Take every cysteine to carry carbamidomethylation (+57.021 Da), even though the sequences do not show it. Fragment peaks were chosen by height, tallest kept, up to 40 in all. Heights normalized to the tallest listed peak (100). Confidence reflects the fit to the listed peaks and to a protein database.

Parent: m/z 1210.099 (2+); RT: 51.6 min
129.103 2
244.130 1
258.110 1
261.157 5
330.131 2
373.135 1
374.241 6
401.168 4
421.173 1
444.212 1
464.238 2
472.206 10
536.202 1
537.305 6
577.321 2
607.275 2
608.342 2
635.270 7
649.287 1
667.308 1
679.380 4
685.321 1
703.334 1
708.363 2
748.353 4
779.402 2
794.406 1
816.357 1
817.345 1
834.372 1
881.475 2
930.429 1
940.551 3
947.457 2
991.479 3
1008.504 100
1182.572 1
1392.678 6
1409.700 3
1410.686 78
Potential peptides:
* HTKSAELNKEVSTNTAMIQ(+0.98)TSK (0.90)
Mods: deamidation on Q19; Bonds covered: 6 of 21; Neutral mass: 2418.183 Da; Order not shown by the fragments: H1-K9, E10-V11, S12-T15, Q19-K22
Peak labels:
- y(1)-H2O+, 129.103
- y(4)+, 464.238
- y(5)+, 577.321
- y(6)+, 708.363
- y(7)+, 779.402
- y(11)+, 1182.572
- y(13)-H2O+, 1392.678
- y(13)+, 1410.686

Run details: Taxonomy: Homo sapiens. Conditions of this sample: material: saliva; clinical group: healthy. Fragmentation type: HCD.